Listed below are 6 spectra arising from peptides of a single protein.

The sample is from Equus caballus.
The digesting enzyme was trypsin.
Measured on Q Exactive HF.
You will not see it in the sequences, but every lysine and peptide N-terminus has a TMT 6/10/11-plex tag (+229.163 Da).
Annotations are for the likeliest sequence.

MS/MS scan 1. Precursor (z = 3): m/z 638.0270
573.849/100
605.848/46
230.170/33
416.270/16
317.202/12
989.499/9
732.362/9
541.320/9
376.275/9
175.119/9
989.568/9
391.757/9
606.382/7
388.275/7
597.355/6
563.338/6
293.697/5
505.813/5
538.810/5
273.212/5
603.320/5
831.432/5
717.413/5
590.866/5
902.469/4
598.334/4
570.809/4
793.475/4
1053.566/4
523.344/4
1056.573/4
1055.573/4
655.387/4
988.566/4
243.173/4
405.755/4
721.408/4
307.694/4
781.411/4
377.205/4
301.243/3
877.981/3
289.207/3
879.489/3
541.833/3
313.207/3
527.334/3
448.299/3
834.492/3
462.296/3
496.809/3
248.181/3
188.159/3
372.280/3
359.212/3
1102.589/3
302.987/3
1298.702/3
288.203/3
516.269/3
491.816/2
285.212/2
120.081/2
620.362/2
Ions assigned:
175.119 → y1
230.170 → tag ion
243.173 → b2^2
301.243 → a1
307.694 → b3^2
405.755 → b5^2
462.296 → b6^2
496.809 → b7-H2O^2
505.813 → b7^2
590.866 → b9^2
597.355 → b3-NH3
603.320 → y5
655.387 → b10^2
732.362 → y6
793.475 → b5-NH3
831.432 → y7
902.469 → y8
989.499 → y9
1102.589 → y10
1298.702 → y12
Suggested sequence: VREPVISAVEQTAQR (99%)

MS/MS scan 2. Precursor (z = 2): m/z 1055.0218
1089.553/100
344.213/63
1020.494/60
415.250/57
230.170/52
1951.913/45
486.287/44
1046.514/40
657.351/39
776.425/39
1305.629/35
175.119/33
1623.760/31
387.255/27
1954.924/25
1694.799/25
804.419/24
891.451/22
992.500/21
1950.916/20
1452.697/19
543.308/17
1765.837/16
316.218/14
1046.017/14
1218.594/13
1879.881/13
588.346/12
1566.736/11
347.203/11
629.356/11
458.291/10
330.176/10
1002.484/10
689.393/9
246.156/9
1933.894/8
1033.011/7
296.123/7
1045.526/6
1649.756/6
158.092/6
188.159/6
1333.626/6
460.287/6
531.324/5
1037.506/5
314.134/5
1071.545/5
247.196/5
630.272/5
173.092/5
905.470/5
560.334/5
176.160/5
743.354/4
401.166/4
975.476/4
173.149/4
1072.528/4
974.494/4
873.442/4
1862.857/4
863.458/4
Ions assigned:
158.092 → y1-NH3
173.092 → int TA
175.119 → y1
230.170 → tag ion
246.156 → y2
296.123 → int SEP-H2O
314.134 → int SEP
316.218 → a1
330.176 → y3-NH3
344.213 → b1
347.203 → y3
387.255 → a2
401.166 → int SEPS
415.250 → b2
458.291 → a3
460.287 → y4
486.287 → b3
531.324 → y5
543.308 → b4
588.346 → y6
629.356 → a5
657.351 → b5
689.393 → y7
776.425 → y8
804.419 → b6
863.458 → a7
873.442 → b7-H2O
891.451 → b7
905.470 → y9
974.494 → y10-H2O
975.476 → y10-NH3
992.500 → y10
1002.484 → b8-H2O
1020.494 → b8
1046.017 → p-H2O^2
1046.514 → p-NH3^2
1071.545 → y11-H2O
1072.528 → y11-NH3
1089.553 → y11
1218.594 → y12
1305.629 → y13
1333.626 → b11
1452.697 → y14
1566.736 → y15
1623.760 → y16
1649.756 → b15
1694.799 → y17
1765.837 → y18
Suggested sequence: NAAGNFSEPSESTGAITAR (99%)

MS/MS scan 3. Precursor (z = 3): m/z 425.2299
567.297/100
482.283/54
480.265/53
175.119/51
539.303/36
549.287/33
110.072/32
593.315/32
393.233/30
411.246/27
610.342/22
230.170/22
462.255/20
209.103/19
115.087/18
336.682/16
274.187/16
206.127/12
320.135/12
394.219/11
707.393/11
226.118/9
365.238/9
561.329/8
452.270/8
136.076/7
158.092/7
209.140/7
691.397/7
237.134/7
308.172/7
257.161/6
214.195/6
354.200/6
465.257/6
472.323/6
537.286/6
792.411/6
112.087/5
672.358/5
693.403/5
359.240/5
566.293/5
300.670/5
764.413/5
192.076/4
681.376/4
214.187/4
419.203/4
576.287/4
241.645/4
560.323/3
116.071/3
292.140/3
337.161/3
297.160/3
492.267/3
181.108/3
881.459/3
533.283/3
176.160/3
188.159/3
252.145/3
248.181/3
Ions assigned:
110.072 → imm(H)
112.087 → imm(R-NH3)
136.076 → imm(Y)
158.092 → y1-NH3
175.119 → y1
181.108 → int AH-CO
206.127 → y3^2
209.103 → int AH
209.140 → int HV-CO
226.118 → int PQ
230.170 → tag ion
237.134 → int HV
241.645 → y4^2
257.161 → y2-NH3
274.187 → y2
297.160 → y5-NH3^2
308.172 → int AHV
337.161 → int QAH
354.200 → y6^2
365.238 → a1
393.233 → b1
394.219 → y3-NH3
411.246 → y3
452.270 → a2
462.255 → b2-H2O
465.257 → y4-NH3
480.265 → b2
482.283 → y4
533.283 → int PQAHV
539.303 → a3
549.287 → b3-H2O
567.297 → b3
593.315 → y5-NH3
610.342 → y5
707.393 → y6
764.413 → a5
792.411 → b5
881.459 → y8
Suggested sequence: YSSPQAHVR (99%)

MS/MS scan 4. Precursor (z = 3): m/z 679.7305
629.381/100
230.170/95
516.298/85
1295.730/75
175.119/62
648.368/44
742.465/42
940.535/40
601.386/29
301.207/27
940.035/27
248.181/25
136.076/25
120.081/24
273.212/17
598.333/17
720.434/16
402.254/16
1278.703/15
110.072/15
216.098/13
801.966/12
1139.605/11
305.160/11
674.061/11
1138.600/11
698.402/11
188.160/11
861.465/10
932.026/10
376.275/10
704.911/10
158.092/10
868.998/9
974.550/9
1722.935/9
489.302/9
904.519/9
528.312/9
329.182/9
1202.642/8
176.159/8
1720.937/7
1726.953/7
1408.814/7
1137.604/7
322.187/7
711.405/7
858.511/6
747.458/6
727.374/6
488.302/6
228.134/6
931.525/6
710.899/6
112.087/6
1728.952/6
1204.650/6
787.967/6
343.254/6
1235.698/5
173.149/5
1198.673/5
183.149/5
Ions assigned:
112.087 → imm(R-NH3)
120.081 → imm(F)
136.076 → imm(Y)
158.092 → y1-NH3
175.119 → y1
216.098 → int TN
228.134 → int NL
230.170 → tag ion
273.212 → a1
301.207 → b1
305.160 → y2-NH3
322.187 → y2
329.182 → int TNL
402.254 → b2
488.302 → a3
516.298 → b3
598.333 → y4
601.386 → a4
629.381 → b4
648.368 → y8^2
674.061 → p-NH3^3
698.402 → int PNKE
704.911 → y9^2
720.434 → b9^2
727.374 → y5
742.465 → b5
801.966 → b10^2
858.511 → b11^2
861.465 → int PNKEY
868.998 → y12^2
974.550 → int PNKEYL
1198.673 → y7
1278.703 → y8-NH3
1295.730 → y8
1408.814 → y9
Suggested sequence: ATNLIPNKEYLFR (99%)

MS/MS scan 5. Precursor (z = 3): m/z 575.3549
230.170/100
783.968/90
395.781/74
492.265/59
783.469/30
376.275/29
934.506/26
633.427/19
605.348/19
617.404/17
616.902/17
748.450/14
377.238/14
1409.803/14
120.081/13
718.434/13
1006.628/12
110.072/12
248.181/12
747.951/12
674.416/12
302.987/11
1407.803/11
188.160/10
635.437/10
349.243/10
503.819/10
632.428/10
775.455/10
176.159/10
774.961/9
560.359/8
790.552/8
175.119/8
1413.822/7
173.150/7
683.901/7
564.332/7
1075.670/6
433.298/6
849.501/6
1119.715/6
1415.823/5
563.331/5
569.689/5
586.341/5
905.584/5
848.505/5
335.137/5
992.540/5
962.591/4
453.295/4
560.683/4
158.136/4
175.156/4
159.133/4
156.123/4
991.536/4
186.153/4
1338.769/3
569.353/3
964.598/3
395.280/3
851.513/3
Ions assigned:
120.081 → imm(F)
230.170 → tag ion
349.243 → a1
376.275 → y1
377.238 → b1
395.781 → y3^2
453.295 → y4^2
492.265 → b2
503.819 → y5^2
560.359 → y6^2
569.353 → p-H2O^3
569.689 → p-H2O^3 M+1
605.348 → b3
616.902 → y7^2
617.404 → y7^2 M+1
674.416 → y8^2
718.434 → b4
790.552 → y3
905.584 → y4
934.506 → b6
991.536 → b7
992.540 → b7 M+1
1006.628 → y5
1119.715 → y6
Suggested sequence: FDIITDGKK (99%)

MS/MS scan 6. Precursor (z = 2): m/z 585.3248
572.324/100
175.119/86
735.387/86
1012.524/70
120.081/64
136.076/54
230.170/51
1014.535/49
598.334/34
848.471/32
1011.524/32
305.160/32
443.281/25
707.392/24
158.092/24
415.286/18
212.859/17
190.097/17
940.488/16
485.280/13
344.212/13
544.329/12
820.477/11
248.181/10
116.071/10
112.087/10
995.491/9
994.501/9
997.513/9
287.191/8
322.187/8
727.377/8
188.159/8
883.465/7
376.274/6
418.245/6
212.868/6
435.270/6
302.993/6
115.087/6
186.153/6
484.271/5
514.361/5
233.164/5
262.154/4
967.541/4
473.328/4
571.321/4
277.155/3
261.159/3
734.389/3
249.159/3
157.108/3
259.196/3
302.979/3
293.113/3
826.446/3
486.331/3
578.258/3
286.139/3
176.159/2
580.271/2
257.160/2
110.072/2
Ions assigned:
112.087 → imm(R-NH3)
120.081 → imm(F)
136.076 → imm(Y)
157.108 → y1-H2O
158.092 → y1-NH3
175.119 → y1
230.170 → tag ion
233.164 → int LF-CO
249.159 → int YL-CO
259.196 → a1
261.159 → int LF
277.155 → int YL
286.139 → int GVE
287.191 → b1
293.113 → int EY
305.160 → y2-NH3
322.187 → y2
344.212 → b2
415.286 → a3
418.245 → y3-NH3
435.270 → y3
443.281 → b3
544.329 → a4
572.324 → b4
598.334 → y4
707.392 → a5
727.377 → y5
735.387 → b5
820.477 → a6
826.446 → y6
848.471 → b6
883.465 → y7
Suggested sequence: GGVEYLFR (99%)

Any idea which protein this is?
Titin (TTN, A0A5F5PKC5).